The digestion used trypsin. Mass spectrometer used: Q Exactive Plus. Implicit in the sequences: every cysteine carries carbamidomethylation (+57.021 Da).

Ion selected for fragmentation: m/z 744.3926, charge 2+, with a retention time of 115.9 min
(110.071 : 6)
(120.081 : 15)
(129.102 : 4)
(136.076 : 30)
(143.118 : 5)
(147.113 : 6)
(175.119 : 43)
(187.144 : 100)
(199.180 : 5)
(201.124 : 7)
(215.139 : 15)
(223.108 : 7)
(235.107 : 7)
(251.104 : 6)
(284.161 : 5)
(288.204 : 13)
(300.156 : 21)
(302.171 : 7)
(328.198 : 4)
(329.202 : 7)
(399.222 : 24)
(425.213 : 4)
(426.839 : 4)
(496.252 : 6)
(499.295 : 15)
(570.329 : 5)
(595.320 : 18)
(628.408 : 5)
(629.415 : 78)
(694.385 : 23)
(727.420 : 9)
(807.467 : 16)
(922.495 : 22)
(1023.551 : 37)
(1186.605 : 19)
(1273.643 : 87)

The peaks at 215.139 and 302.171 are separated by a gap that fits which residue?
Observed difference: 87.032. Matching residue: serine (S). Residue mass: 87.032.

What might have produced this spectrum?
TISYTDLVVASYR
Chance of being right: 99%

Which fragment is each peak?
175.12 (y1+) | 425.21 (y3+) | 496.25 (y4+) | 595.32 (y5+) | 694.39 (y6+) | 807.47 (y7+) | 922.50 (y8+) | 1023.55 (y9+) | 1186.61 (y10+) | 1273.64 (y11+) | 215.14 (b2+) | 302.17 (b3+) | 284.16 (b3-H2O+) | 187.14 (a2+) | 201.12 (internal IS) | 223.11 (internal SY-CO) | 251.10 (internal SY) | 136.08 (imm Y)